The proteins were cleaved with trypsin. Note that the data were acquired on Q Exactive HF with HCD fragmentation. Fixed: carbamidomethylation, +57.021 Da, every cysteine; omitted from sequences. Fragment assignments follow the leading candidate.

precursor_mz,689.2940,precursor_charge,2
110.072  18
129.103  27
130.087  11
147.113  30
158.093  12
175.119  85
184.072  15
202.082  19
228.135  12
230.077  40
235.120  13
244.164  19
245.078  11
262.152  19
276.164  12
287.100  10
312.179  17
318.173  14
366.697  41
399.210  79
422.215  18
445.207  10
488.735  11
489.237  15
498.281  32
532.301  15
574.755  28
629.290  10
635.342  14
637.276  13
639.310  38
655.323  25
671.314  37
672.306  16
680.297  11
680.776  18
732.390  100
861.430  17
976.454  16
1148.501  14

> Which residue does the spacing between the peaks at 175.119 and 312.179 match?
Gap 137.060: histidine (H), residue mass 137.059.

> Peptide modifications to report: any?
The answer is no.

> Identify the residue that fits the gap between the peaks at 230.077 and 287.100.
The spacing of 57.023 matches glycine (G), whose residue mass is 57.021.

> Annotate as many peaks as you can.
110.07 is H immonium | 158.09 is y1-NH3 | 175.12 is y1 | 202.08 is a2 | 230.08 is b2 | 235.12 is int(PH) | 245.08 is int(DE) | 287.10 is b3 | 312.18 is y2 | 366.70 is y6++ | 399.21 is y3 | 422.22 is y7-H2O++ | 488.74 is y8++ | 498.28 is y4 | 574.76 is y10++ | 635.34 is y5 | 680.30 is p-H2O++ | 680.78 is p-NH3++ | 732.39 is y6 | 861.43 is y7 | 976.45 is y8 | 1148.50 is y10

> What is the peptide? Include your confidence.
NDGDDEPHVSHR, probability 0.99

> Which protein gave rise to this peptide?
Aspartyl/asparaginy/proline hydroxylase domain-containing protein (CELE_K09A9.6, A8WHT8, Caenorhabditis elegans), residues 372 to 383.